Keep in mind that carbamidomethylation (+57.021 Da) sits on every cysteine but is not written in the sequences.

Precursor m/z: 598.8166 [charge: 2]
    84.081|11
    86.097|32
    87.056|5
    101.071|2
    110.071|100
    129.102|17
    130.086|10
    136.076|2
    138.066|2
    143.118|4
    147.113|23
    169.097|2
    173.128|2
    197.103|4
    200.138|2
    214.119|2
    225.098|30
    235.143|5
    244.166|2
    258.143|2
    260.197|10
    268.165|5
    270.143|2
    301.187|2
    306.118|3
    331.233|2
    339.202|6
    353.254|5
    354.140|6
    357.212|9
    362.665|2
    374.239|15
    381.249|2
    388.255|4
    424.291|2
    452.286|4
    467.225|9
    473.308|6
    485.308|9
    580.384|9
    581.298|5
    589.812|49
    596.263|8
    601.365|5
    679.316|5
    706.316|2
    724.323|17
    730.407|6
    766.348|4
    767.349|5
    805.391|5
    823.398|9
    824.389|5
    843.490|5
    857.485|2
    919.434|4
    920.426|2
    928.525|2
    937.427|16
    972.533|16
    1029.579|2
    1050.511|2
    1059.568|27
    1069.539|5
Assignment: HSEIEQVNLK (0.99)
PTMs: none; Error: -0.9 ppm; Backbone bonds with an ion: 9 of 9; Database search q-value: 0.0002; Neutral mass: 1195.619 Da; Residues whose order the peaks leave open: none
Peak identities:
ion	m/z
imm(K-NH3)	84.081
imm(L/I)	86.097
imm(N)	87.056
imm(Q)	101.071
imm(H)	110.071
y1-H2O	129.102
y1-NH3	130.086
y1	147.113
a2	197.103
int VN	214.119
b2	225.098
y2	260.197
y5^2	301.187
b3	354.140
y3-NH3	357.212
b6^2	362.665
y3	374.239
b4	467.225
y4	473.308
p-H2O^2	589.812
b5	596.263
y5	601.365
b6-H2O	706.316
b6	724.323
y6	730.407
b7-H2O	805.391
b7	823.398
y7	843.490
b8-H2O	919.434
b8	937.427
y8	972.533
b9	1050.511
y9	1059.568

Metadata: Experimental condition: material: salivary glands (mature females); extract: soluble protein, trypsin digest. Proteolysis was carried out with trypsin. Acquisition instrument: Q Exactive Plus.